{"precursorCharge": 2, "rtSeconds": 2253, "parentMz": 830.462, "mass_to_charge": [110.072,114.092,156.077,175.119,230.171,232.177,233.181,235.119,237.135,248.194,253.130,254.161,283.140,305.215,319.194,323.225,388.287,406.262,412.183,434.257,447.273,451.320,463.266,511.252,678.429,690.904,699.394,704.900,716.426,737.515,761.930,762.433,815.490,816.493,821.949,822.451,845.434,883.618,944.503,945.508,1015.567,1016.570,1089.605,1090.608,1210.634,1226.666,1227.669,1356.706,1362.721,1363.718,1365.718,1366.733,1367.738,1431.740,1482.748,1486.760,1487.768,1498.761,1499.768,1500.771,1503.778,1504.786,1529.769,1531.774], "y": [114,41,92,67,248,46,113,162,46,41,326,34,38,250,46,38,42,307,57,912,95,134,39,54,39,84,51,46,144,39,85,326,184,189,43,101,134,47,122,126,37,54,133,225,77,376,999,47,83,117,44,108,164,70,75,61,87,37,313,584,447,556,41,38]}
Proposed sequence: [TMTpro]-EPNAEVPRPIPH
Confidence: confident
Mods: a TMTpro tag on the N-terminus | Cleavages seen: 7 of 11 | Protein match: OCIA domain-containing protein 1 (OCIAD1, Q9NX40) | Residues: 9-20 | Taxon: Homo sapiens | Neutral mass: 1658.909 Da | Order taken from the database: P2-N3, A4-E5, P7-R8, P9-I10
Fragment annotation:
- 156.077: y1
- 253.130: y2
- 463.266: y4
- 716.426: y6
- 815.490: y7
- 1015.567: y9
- 1226.666: y11
- 434.257: b1
- 845.434: b5
- 944.503: b6
- 235.119: y2-H2O
- 699.394: y6-NH3
- 406.262: a1
- 821.949: precursor-NH3++
- 283.140: PNA internal
- 412.183: PNAE internal
- 511.252: PNAEV internal
- 110.072: Imm-H
- 305.215: tag ion
- 816.493: y7 iso1
- 945.508: b6 iso1

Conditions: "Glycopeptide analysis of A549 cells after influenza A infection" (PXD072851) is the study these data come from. Cells lysed in strong lysis buffer, trypsin digestion, TMT labelling, glycopeptide enrichment with phenylboronic acid beads (glyco proteome), off-line pre-fractionation, nano-LC-MS/MS on Orbitrap (Q Exactive Plus / Exploris 480). Sample conditions: organism: Homo sapiens; influenza A virus; strain: A549; material: cells; fraction: F14. The peptides result from digestion with trypsin. Fragmentation mode: HCD.